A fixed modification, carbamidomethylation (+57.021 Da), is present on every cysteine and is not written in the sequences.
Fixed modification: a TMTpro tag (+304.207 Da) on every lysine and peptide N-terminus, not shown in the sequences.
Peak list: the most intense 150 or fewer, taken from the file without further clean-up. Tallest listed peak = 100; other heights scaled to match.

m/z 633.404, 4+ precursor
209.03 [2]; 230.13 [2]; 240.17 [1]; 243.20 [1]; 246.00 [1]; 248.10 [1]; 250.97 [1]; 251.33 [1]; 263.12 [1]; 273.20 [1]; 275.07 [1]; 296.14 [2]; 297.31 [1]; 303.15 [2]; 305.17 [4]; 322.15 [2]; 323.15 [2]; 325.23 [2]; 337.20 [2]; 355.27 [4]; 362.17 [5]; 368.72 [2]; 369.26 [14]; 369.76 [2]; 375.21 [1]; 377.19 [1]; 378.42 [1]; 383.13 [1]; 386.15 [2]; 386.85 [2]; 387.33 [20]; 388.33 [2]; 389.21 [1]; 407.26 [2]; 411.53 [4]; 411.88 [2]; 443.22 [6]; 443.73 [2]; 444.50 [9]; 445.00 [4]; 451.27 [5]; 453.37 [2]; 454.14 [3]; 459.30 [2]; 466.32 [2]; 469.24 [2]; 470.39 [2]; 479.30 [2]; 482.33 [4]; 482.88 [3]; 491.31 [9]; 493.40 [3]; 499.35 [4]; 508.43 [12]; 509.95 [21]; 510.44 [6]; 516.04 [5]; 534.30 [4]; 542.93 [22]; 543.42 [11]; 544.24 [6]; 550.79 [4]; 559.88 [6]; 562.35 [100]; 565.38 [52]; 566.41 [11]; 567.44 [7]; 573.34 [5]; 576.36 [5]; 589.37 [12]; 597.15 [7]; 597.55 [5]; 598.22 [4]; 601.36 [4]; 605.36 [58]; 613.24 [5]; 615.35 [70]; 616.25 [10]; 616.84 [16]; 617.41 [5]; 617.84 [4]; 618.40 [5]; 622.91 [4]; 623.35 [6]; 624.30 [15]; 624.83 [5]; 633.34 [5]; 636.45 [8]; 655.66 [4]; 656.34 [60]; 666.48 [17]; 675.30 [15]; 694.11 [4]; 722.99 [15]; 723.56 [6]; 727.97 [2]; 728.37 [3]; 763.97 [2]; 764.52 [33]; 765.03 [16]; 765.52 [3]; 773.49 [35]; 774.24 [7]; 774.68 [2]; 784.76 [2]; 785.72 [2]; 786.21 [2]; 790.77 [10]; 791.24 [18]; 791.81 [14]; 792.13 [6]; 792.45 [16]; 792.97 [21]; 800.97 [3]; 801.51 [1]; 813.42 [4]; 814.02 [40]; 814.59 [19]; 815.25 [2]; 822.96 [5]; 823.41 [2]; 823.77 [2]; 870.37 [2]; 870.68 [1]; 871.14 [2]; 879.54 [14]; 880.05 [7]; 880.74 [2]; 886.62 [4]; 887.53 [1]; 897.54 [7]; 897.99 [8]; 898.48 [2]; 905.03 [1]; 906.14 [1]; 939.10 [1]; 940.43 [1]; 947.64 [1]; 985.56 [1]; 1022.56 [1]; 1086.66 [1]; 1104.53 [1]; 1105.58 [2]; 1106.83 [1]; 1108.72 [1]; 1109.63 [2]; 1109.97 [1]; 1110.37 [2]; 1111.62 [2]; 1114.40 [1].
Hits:
- KPAVEVVLTVLHAGGK, probability 99%
Molecular formula: C98[13C]21H203N23[15N]6O29; Theoretical neutral mass: 2529.5828 Da; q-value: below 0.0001; Protein: DNA gyrase subunit B (gyrB, A0ABY3WC08); Location: 118-133; Observed mass: 2529.587 Da; Residues whose order the peaks leave open: P2-A3, E5-V6, T9-V10
Explained peaks: b1++ at 369.26; y5++ at 387.33; y1 at 451.27; y2-NH3 at 491.31; y2 at 508.43; y12+++ at 509.95; y13+++ at 542.93; y3 at 565.38; y3 13C at 566.41; b6++ at 616.84; y4 at 636.45; b13+++ at 656.34; b7++ at 666.48; b14+++ at 675.30; b8++ at 722.99; y5 at 773.49; b11++ at 879.54; y6 at 886.62; y6 13C at 887.53; y15++ at 897.99

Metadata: The biological material was derived from Streptomyces formicae. The sample: material: whole-cell biomass; medium: SFM agar; time: 5 days growth. Proteins were proteolysed with trypsin. Peptides were fragmented with CID and the spectra were recorded on Orbitrap Eclipse. The fragment scans are low resolution (about ±0.5 m/z).